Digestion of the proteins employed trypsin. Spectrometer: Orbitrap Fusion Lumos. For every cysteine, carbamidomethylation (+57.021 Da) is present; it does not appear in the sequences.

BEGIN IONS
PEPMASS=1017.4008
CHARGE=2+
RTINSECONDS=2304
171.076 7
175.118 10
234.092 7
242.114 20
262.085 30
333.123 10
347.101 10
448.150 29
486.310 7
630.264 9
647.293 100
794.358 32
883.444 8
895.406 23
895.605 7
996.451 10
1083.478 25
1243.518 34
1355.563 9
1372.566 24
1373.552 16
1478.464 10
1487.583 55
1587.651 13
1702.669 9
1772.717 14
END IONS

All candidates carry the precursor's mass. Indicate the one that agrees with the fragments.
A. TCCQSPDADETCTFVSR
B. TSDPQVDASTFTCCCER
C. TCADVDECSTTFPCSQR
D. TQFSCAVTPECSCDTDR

Candidate C. Per candidate, the matched b and y ions number 3 for A, 1 for B, 13 for C and 3 for D.

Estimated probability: 0.99
Labelled peaks:
175.12 → y1
234.09 → a2
262.09 → b2
333.12 → b3
347.10 → CAD internal
448.15 → b4
630.26 → y5-NH3
647.29 → y5
794.36 → y6
895.41 → y7
996.45 → y8
1083.48 → y9
1243.52 → y10
1372.57 → y11
1487.58 → y12
1772.72 → y15